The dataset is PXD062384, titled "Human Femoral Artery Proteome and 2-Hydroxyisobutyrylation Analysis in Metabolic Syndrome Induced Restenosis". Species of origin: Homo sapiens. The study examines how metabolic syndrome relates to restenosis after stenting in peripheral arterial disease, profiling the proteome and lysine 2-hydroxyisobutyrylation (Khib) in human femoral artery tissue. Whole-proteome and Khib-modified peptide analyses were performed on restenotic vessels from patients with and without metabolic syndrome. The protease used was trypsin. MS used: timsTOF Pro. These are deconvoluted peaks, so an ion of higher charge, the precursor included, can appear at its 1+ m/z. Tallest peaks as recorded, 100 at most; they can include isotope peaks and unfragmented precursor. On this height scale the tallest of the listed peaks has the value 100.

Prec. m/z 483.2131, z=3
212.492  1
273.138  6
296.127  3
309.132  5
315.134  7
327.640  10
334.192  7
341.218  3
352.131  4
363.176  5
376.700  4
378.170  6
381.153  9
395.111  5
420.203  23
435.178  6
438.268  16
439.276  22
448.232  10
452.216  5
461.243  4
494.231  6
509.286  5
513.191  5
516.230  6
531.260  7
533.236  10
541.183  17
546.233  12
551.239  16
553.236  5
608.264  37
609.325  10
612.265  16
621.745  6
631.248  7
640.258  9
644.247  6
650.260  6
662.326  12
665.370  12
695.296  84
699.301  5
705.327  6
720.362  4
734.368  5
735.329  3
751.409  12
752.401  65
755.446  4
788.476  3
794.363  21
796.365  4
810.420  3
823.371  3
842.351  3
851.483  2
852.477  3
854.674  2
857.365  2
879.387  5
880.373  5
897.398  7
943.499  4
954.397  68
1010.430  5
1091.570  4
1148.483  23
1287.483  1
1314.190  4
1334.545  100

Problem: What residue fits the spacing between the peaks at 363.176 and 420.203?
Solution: Subtraction gives 57.027, which matches the residue mass of glycine (G) (57.021).

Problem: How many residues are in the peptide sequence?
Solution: It contains 14 residues.

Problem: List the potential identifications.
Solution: IGQ[Deamidated]GHC[Carbamidomethyl]VSGMGMGR (0.90)

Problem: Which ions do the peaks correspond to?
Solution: 363.176 is y3 +MGR, 420.203 is y4 +G, 551.239 is y5 +M, 608.264 is y6 +G, 695.296 is y7 +S, 794.363 is y8 +V, 954.397 is y9 +C[Carbamidomethyl], 546.233 is y10++ +H, 1148.483 is y11 +G, 1334.545 is y13 +GQ[Deamidated], 494.231 is b5, 327.640 is b6++ +C[Carbamidomethyl], 897.398 is b9 +VSG, 296.127 is y6-NH3++, 735.329 is b7-H2O, 879.387 is b9-H2O, 880.373 is b9-NH3, 1010.430 is b10-H2O, 381.153 is int. GQ[Deamidated]GH

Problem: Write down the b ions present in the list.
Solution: b5, b6 and b9.

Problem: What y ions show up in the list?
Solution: y3, y4, y5, y6, y7, y8, y9, y10, y11 and y13.

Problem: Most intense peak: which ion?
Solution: Peak m/z 1334.545 -> y13: the last 13 residues (GQGHCVSGMGMGR), charge 1+.

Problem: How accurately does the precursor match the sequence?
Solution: Calculation gives m/z 483.2128, hence an error of +0.6 ppm.